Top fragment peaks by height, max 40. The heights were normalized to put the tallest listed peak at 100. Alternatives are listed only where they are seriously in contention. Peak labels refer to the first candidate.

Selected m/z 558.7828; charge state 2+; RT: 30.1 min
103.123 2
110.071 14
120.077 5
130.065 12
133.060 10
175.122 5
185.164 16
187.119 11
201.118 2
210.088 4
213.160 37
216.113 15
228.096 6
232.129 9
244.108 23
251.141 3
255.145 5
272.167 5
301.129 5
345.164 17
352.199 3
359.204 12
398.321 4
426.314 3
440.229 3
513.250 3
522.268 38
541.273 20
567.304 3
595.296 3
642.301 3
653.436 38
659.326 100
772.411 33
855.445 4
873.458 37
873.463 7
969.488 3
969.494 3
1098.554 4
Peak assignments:
175.122: y1 +R
359.204: y3 +SP
522.268: y4 +Y
659.326: y5 +H
772.411: y6 +I
873.458: y7 +T
244.108: b2 +GW
595.296: b5 +TIH
255.145: y2-NH3
642.301: y5-NH3
855.445: y7-H2O
440.229: b4-H2O
216.113: a2
567.304: a5
301.129: internal-HY
352.199: internal-TIH
110.071: imm H
Rank 1: GWTIHYSPR (confidence 99%)
Modifications: none; Formula: C52H73N15O13; Precursor error: -0.2 ppm; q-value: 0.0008; Measured neutral mass: 1115.551 Da; Residues whose order the peaks leave open: G1-W2, S7-P8

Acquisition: The proteins were cleaved with trypsin.